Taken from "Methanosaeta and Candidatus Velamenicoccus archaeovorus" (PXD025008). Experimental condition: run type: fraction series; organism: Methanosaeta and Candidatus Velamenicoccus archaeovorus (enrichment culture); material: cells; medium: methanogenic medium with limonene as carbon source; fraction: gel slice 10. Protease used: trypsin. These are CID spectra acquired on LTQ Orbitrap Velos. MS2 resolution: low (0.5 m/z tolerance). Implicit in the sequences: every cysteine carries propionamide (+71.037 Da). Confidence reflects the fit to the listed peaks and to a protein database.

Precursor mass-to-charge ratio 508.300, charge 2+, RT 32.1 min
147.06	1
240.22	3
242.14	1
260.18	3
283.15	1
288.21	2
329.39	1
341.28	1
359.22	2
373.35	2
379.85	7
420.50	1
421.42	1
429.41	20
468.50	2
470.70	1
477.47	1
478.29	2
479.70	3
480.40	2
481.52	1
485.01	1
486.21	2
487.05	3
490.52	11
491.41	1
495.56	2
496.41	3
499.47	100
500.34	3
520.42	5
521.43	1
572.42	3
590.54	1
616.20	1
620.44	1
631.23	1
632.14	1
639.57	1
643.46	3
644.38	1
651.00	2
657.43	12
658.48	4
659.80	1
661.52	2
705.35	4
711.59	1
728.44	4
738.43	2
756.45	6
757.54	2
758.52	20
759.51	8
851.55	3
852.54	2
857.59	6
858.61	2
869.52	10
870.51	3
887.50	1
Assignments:
y2 260.18
y4 520.42
y5 657.43
y6 758.52
y6 2+ 379.85
y7 857.59
y7 2+ 429.41
b5 496.41
b6 643.46
b7 756.45
b8 869.52
b3-H2O 240.22
b8-H2O 851.55
a7 728.44
p-H2O 2+ 499.47
y4 iso1 521.43
b6 iso1 644.38
y5 iso1 658.48
b7 iso1 757.54
y6 iso1 759.51
b8-H2O iso1 852.54
y7 iso1 858.61
b8 iso1 870.51
Shortlist: {"GTVTHFLLK": 0.99}
Modified residues: none; Molecular formula: C48H78N12O12; Share of listed intensity explained: 76%; Cleavages seen: 7 of 8; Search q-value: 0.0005